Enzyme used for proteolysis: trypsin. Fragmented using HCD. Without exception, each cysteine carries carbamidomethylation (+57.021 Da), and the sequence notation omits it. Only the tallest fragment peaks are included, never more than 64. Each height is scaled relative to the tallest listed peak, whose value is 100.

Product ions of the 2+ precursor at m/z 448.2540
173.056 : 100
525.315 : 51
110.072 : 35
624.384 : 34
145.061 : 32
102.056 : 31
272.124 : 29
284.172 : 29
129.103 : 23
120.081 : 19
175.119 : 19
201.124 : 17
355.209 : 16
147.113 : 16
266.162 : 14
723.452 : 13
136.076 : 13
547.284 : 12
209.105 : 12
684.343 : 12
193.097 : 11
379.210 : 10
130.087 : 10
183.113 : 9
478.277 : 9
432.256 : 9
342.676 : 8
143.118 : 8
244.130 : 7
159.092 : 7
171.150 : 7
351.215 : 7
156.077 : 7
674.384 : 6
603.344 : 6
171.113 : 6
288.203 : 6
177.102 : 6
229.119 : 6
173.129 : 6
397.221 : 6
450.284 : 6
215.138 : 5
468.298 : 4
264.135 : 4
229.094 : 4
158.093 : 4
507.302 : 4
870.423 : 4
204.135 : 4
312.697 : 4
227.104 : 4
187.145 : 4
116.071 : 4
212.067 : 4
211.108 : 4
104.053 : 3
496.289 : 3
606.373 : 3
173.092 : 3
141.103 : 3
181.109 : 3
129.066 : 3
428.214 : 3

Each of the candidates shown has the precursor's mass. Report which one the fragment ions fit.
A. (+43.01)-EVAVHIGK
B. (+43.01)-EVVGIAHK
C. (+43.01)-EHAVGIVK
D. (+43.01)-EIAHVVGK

(B)
How many b and y ions does each candidate match? 7 for A, 11 for B, 3 for C and 4 for D.

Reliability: very high
Annotated peaks:
102.06 imm(E)
110.07 imm(H)
129.10 y1-H2O
130.09 y1-NH3
143.12 GI-CO internal
145.06 a1
147.11 y1
171.11 GI internal
173.06 b1
181.11 AH-CO internal
209.11 AH internal
244.13 a2
266.16 y2-H2O
272.12 b2
284.17 y2
312.70 y6++
355.21 y3
379.21 GIAH internal
428.21 b4
450.28 y4-H2O
468.30 y4
525.32 y5
624.38 y6
723.45 y7